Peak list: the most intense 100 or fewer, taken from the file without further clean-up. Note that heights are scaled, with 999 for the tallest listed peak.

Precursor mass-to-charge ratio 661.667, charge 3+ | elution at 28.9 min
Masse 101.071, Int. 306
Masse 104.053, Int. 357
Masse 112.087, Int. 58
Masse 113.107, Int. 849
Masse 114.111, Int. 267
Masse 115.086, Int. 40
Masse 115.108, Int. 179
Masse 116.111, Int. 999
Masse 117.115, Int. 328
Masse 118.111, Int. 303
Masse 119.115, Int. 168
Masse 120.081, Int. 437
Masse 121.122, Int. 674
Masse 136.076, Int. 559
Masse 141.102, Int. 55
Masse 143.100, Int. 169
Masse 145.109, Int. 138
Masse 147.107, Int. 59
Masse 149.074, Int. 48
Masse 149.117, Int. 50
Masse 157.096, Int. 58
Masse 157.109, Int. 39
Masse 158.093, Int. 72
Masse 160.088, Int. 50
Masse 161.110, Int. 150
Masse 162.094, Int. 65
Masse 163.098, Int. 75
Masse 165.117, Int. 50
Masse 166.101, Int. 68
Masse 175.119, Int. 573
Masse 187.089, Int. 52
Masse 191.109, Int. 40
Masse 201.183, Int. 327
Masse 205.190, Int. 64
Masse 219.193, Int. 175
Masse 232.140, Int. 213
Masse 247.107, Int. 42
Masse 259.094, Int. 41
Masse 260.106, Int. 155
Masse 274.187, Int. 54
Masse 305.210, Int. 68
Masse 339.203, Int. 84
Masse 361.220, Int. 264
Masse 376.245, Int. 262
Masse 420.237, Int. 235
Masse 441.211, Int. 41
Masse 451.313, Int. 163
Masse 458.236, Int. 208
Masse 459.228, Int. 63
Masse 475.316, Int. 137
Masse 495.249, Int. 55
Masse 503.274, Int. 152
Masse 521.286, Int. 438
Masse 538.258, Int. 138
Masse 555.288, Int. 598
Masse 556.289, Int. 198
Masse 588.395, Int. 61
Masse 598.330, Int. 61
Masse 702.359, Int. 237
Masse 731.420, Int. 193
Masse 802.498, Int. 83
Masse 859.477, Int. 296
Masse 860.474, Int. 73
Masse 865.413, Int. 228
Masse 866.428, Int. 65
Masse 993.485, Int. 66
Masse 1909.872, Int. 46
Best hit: [+304.2054]-DTPLQMQYFPPEGR - 99%
Chemical formula: C82[13C]7H135N22[15N]O26S
Matched intensity: 72%
Protein match: Sodium/potassium-transporting ATPase subunit beta (A0A3Q1EAW8)
Residues: 285-298
Organism: Acanthochromis polyacanthus
Measured neutral mass: 1981.979 Da
Order not fixed by the main ion series: P3-L4, P11-E12
Annotated peaks: {"101.071": "Q immonium", "104.053": "M immonium", "112.087": "R-NH3 immonium", "113.107": "reporter", "114.111": "reporter", "115.108": "reporter", "116.111": "reporter", "117.115": "reporter", "118.111": "reporter", "119.115": "reporter", "121.122": "reporter", "136.076": "Y immonium", "157.109": "y1-H2O", "158.093": "y1-NH3", "175.119": "y1", "232.140": "y2", "260.106": "int. QM", "305.210": "whole tag", "339.203": "int. PLQ", "420.237": "b1", "441.211": "y4-NH3", "458.236": "y4", "503.274": "b2-H2O", "521.286": "b2", "538.258": "y5-NH3", "555.288": "y5", "556.289": "y5 isotope", "702.359": "y6", "731.420": "b4", "859.477": "b5", "860.474": "b5 isotope", "865.413": "y7", "993.485": "y8"}

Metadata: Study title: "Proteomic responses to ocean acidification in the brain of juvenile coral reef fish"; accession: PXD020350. The material is from Acanthochromis polyacanthus. Sample details: material: whole brain; time: juvenile, 5 weeks old; extract: protein, tryptic peptides, SCX fractionated; mixed channels: control and elevated CO2 (short-term, long-term, inter-generational) for sensitive and tolerant parental phenotypes. Proteolysis: trypsin. Analysis was carried out on Q Exactive HF.